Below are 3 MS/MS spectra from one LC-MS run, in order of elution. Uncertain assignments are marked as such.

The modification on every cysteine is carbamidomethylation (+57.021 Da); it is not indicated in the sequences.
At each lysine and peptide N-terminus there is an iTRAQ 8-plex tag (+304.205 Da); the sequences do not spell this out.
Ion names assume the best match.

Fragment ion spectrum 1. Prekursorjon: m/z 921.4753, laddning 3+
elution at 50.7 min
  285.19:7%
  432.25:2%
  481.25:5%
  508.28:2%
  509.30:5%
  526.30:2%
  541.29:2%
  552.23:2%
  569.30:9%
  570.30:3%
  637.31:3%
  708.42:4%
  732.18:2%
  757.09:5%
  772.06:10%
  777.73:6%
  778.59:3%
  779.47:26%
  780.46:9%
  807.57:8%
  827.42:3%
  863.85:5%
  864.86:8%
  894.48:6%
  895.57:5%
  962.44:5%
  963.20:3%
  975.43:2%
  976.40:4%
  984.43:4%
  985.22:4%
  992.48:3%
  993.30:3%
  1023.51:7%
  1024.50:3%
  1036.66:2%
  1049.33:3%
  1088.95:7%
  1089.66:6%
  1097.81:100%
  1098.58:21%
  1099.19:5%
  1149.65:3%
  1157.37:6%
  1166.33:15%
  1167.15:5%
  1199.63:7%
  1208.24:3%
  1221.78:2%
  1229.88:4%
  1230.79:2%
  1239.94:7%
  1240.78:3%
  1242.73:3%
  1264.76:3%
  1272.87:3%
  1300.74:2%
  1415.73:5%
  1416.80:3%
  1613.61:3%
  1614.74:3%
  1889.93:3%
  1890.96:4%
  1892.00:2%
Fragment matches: y11 = 1149.65, b11++ = 757.09, b12++ = 807.57, y3-H2O = 285.19, y9-NH3 = 962.44, y15-H2O++ = 772.06, y17-H2O++ = 864.86
Candidates, best first:
1. VRSQLQGEPRGTLGAQENM(+15.99)SAGR - fair

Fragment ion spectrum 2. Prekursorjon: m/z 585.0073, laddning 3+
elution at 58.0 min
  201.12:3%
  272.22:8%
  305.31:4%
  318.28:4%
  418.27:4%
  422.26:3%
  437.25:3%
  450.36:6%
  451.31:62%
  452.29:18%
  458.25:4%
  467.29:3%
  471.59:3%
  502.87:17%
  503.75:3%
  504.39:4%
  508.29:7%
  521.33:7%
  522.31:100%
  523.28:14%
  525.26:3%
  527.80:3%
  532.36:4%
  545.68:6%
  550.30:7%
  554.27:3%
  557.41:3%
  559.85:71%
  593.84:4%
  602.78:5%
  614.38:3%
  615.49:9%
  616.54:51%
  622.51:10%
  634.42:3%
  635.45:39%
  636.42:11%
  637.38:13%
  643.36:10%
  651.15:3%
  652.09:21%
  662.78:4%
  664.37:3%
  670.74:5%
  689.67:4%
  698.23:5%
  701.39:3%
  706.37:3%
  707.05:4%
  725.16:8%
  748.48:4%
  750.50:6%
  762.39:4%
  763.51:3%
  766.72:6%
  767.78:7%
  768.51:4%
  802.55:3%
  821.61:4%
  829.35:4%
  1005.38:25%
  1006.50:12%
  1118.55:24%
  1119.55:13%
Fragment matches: y1 = 451.31, y2 = 522.31, y3 = 635.45, y4 = 748.48, b2 = 615.49, b3 = 762.39, b5 = 1005.38, b6 = 1118.55, b6++ = 559.85, b7++ = 616.54, b8++ = 652.09, y2-H2O = 504.39, y2 13C = 523.28, y3 13C = 636.42, b5 13C = 1006.50, b6 13C = 1119.55
Candidates, best first:
1. FYFENLLAK - good
Modifications: only the fixed ones | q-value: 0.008

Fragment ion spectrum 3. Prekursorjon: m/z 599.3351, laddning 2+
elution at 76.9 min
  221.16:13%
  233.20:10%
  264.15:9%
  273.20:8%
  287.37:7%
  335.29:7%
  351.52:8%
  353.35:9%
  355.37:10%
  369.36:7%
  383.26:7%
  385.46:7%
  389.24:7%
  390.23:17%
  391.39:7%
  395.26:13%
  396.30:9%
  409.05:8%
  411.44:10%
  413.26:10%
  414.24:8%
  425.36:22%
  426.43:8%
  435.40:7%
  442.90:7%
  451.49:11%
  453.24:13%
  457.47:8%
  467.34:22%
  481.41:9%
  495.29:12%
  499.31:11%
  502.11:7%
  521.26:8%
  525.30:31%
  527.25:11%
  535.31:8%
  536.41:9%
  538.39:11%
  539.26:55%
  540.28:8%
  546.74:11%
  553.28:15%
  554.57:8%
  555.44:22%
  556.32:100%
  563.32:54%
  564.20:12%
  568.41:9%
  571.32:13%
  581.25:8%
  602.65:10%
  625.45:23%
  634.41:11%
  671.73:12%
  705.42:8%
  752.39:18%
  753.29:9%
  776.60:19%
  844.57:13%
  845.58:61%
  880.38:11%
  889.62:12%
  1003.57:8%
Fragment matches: -
Candidates, best first: no peptide assigned

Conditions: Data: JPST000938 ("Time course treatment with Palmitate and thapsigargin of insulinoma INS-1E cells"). This one is from Rattus rattus. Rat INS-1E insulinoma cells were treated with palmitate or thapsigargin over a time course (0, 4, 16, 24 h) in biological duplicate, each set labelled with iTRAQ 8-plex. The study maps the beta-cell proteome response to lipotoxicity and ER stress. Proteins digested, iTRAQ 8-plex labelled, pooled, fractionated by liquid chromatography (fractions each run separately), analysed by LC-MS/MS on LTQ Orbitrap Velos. Recorded for this sample: material: INS-1E insulinoma cells; strain: INS-1E. Protein digestion was performed with trypsin. Fragmentation: CID; instrument: LTQ Orbitrap Velos. Fragment tolerance: 0.5 m/z.